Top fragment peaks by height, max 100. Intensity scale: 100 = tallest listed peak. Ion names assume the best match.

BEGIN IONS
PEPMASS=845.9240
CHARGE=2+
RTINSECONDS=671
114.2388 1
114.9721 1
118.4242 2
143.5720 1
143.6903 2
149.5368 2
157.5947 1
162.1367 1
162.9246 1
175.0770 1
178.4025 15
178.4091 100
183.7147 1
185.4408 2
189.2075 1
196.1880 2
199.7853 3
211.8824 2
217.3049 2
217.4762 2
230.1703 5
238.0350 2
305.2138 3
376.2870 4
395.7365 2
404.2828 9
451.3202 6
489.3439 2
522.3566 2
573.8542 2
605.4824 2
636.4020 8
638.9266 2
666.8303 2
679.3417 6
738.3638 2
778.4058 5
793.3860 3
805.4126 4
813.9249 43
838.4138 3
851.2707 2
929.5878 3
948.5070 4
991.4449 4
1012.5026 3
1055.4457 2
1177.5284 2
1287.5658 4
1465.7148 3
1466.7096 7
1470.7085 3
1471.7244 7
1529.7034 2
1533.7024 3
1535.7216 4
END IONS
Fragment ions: 451.3202 (y1 +K(+304.21)), 522.3566 (y2 +A), 636.4020 (y3 +N), 1012.5026 (y6 +NM(+15.99)D), 1287.5658 (y8 +C(+57.02)D), 404.2828 (b1 +(+304.21)-V), 679.3417 (b3 +C(+57.02)D), 793.3860 (b4 +N), 1055.4457 (b6 +M(+15.99)D), 948.5070 (y6-CH4SO), 991.4449 (b6-CH4SO), 376.2870 (a1), 813.9249 (precursor-CH4SO²⁺), 305.2138 (cleaved tag)
First choice: (+304.21)-VC(+57.02)DNM(+15.99)DNAK(+304.21) 99%
Modified residues: a TMTpro tag on the N-terminus, carbamidomethylation on C2, oxidation on M5 and a TMTpro tag on K9
Elemental formula: C56[13C]14H117N15[15N]4O24S2
Theoretical neutral mass: 1689.8311 Da
Mass error: +1.4 ppm
Explained intensity: 32%
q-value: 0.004
From protein: Structural maintenance of chromosomes protein 2 (SMC2, O95347)
Location: 629-637
Neutral mass: 1689.833 Da
Cleavage: one end was not made by the enzyme
Residues the ladder does not order: C2-D3, M5-D6

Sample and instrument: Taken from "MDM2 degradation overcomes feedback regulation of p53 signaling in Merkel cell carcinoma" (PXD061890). Sample from Homo sapiens. enzyme=trypsin. Mass spectrometer Orbitrap Fusion Lumos, fragmentation HCD.